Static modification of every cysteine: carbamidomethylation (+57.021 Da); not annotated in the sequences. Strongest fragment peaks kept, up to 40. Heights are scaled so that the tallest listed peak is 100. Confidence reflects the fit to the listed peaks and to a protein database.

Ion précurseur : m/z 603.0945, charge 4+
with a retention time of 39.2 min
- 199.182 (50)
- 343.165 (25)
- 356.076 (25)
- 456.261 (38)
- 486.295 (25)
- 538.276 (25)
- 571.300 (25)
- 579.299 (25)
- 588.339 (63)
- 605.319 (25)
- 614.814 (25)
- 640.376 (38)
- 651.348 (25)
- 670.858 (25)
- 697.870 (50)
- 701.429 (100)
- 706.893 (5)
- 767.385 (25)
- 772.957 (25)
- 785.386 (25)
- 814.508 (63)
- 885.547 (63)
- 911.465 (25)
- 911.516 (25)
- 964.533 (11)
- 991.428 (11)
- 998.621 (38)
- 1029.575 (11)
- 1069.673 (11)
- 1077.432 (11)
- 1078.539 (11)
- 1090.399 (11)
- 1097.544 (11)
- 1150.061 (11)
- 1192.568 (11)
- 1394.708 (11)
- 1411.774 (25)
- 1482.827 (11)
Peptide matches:
1. LISQKDPQTSELALALLDNLVK 90%
Modifications: none
Calculated monoisotopic mass: 2408.3526 Da
Error: -1.6 ppm
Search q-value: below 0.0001
Precursor neutral mass: 2408.349 Da
Fragment matches: a2 at 199.182, int(LDN) at 343.165, y5-NH3 at 571.300, y5 at 588.339, b11-H2O++ at 605.319, b12++ at 670.858, b13-NH3++ at 697.870, y6 at 701.429, y7 at 814.508, y8 at 885.547, b17++ at 911.516, y9 at 998.621, y10 at 1069.673, b13-NH3 at 1394.708, b13 at 1411.774, y14-NH3 at 1482.827

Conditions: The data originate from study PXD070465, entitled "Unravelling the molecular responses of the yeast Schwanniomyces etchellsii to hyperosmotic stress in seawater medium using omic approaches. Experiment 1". The sample: organism: Schwanniomyces etchellsii; strain: CECT 11406; material: yeast cells. Protease: trypsin. MS instrument: TripleTOF 6600+.